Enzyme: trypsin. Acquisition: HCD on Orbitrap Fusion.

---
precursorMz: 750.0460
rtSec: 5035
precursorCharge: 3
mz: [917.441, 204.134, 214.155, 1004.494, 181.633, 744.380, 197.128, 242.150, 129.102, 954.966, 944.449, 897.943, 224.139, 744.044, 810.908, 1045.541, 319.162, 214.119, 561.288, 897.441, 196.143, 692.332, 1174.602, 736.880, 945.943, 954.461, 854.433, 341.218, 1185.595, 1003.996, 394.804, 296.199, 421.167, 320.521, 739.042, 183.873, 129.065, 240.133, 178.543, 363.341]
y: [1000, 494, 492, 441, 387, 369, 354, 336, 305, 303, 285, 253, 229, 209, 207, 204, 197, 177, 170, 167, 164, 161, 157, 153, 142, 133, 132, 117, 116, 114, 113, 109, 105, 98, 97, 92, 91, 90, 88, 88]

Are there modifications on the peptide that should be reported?
No modification to report.

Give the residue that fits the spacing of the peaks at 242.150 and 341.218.
Between the peaks lies a gap of 99.068, matching valine (V), for which the residue mass is 99.068.

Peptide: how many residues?
20 residues long.

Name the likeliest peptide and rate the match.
{"QLVNSSFADLQKPQMELDGK": 0.99}

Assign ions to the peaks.
y8 917.441; y2 204.134; a2 214.155; prec-H2O³⁺ 13C 744.380; b2 242.150; y1-H2O 129.102; b9-H2O 944.449; y16²⁺ 13C 897.943; b2-H2O 224.139; prec-H2O³⁺ 744.044; y9 1045.541; y3 319.162; int(VN) 214.119; y5 561.288; y16²⁺ 897.441; y6 692.332; y13²⁺ 736.880; y17-NH3²⁺ 945.943; y17²⁺ 954.461; b3 341.218; b11-H2O 1185.595; y18²⁺ 1003.996

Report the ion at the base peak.
The identity of the m/z 917.441 peak is y8: the last 8 residues (PQMELDGK), charge 1+.

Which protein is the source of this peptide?
Delta-1-pyrroline-5-carboxylate synthase B (P5CSB, P54888), residues 74 to 93 (not unique: other genes encoding it, 1).

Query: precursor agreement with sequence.
Theoretical m/z 750.0475; mass error -1.9 ppm.